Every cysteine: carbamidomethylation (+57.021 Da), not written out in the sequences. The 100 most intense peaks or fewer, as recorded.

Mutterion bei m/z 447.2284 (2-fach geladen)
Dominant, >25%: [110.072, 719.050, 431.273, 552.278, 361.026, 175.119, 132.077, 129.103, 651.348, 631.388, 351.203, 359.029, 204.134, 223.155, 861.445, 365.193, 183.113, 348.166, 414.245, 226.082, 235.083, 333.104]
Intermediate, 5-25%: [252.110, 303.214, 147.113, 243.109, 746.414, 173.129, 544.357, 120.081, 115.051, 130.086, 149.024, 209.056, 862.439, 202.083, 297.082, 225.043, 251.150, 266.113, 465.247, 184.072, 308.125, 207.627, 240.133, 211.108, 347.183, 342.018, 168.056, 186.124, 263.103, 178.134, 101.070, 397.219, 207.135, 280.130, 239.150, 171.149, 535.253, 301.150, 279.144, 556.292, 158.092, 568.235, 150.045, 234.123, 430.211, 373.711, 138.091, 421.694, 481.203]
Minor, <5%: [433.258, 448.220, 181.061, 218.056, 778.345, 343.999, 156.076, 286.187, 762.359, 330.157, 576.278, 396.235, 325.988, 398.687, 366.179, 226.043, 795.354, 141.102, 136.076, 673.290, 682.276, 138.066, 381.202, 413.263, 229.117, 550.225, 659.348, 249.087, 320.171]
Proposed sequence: NQVSNFGK (firm)
PTMs: none
Chemical formula: C38H60N12O13
Intensity explained: 23%
Cleavages seen: 6 of 7
Protein match: CDP-diacylglycerol--glycerol-3-phosphate 3-phosphatidyltransferase (pgsA, A0AAE6M981)
Neutral mass: 892.442 Da
Annotation: 552.28: y(5); 129.10: y(1)-H2O; 651.35: y(6); 351.20: y(3); 204.13: y(2); 226.08: b(2)-NH3; 147.11: y(1); 243.11: b(2); 120.08: imm(F); 130.09: y(1)-NH3; 465.25: y(4); 186.12: y(2)-H2O; 101.07: imm(Q); 535.25: y(5)-NH3; 673.29: b(6)-NH3; 381.20: y(7)-H2O++
Likely also present: LNHIDDSIQKR (3+), giving 175.12: y(1); 303.21: y(2); 365.19: b(3); 431.27: y(3); 544.36: y(4); 631.39: y(5); 746.41: y(6); 861.45: y(7)

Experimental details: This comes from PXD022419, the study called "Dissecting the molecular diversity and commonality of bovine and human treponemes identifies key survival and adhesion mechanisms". The sample was digested using trypsin. Data were collected on Q Exactive.